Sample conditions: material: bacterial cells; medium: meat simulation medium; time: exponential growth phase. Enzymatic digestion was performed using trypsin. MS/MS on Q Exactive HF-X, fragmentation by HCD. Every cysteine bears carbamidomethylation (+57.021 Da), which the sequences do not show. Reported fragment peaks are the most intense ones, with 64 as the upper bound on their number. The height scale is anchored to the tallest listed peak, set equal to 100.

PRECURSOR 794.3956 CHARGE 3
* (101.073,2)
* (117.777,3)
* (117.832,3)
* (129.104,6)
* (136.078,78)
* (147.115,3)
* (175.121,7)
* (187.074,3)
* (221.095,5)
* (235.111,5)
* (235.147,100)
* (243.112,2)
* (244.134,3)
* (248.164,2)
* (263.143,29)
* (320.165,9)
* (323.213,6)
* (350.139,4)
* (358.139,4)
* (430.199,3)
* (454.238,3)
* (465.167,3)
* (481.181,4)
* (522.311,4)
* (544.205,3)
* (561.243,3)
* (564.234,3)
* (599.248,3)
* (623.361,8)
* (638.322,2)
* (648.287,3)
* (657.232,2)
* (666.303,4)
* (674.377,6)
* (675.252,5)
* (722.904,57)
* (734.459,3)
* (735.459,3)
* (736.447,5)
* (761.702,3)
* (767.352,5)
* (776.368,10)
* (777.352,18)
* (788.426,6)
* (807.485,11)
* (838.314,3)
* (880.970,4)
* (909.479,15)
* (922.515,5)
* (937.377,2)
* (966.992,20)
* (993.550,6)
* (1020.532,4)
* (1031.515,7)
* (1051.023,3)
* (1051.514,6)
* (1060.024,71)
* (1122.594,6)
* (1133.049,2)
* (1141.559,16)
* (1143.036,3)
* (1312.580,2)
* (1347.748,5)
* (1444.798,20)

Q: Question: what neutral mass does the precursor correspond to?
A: Take the m/z, subtract 1.00728, multiply what remains by 3, and you get 2380.165 Da.

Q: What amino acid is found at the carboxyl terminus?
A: It is arginine (R).

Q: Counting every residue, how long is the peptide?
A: 22 residues long.

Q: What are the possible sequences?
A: VYGEDGGQMPPKEADALTTFVR
Confidence: 0.99

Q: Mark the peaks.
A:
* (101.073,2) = imm(Q)
* (117.777,3) = ?
* (117.832,3) = ?
* (129.104,6) = ?
* (136.078,78) = imm(Y)
* (147.115,3) = ?
* (175.121,7) = y1
* (187.074,3) = int GE
* (221.095,5) = int YG
* (235.111,5) = ?
* (235.147,100) = a2
* (243.112,2) = int GGQ
* (244.134,3) = ?
* (248.164,2) = ?
* (263.143,29) = b2
* (320.165,9) = b3
* (323.213,6) = int PPK
* (350.139,4) = int YGE
* (358.139,4) = int DGGQ
* (430.199,3) = ?
* (454.238,3) = ?
* (465.167,3) = int YGED
* (481.181,4) = ?
* (522.311,4) = y4
* (544.205,3) = ?
* (561.243,3) = ?
* (564.234,3) = b5
* (599.248,3) = ?
* (623.361,8) = y5
* (638.322,2) = int PPKEAD
* (648.287,3) = ?
* (657.232,2) = ?
* (666.303,4) = ?
* (674.377,6) = y12(2+)
* (675.252,5) = ?
* (722.904,57) = y13(2+)
* (734.459,3) = ?
* (735.459,3) = ?
* (736.447,5) = y6
* (761.702,3) = ?
* (767.352,5) = ?
* (776.368,10) = ?
* (777.352,18) = ?
* (788.426,6) = y14(2+)
* (807.485,11) = y7
* (838.314,3) = ?
* (880.970,4) = y16(2+)
* (909.479,15) = y17(2+)
* (922.515,5) = y8
* (937.377,2) = b9
* (966.992,20) = y18(2+)
* (993.550,6) = y9
* (1020.532,4) = ?
* (1031.515,7) = y19(2+)
* (1051.023,3) = y20-H2O(2+)
* (1051.514,6) = y20-NH3(2+)
* (1060.024,71) = y20(2+)
* (1122.594,6) = y10
* (1133.049,2) = y21-NH3(2+)
* (1141.559,16) = y21(2+)
* (1143.036,3) = ?
* (1312.580,2) = ?
* (1347.748,5) = y12
* (1444.798,20) = y13

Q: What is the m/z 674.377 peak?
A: mz=674.377; ion=y12(2+); description=the last 12 residues (PKEADALTTFVR), charge 2+

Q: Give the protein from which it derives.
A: Phosphoglucomutase (CKN69_00480, A0A7Z8D3Z5, Carnobacterium divergens), residues 157 to 178 (not unique: other genes encoding it, 1).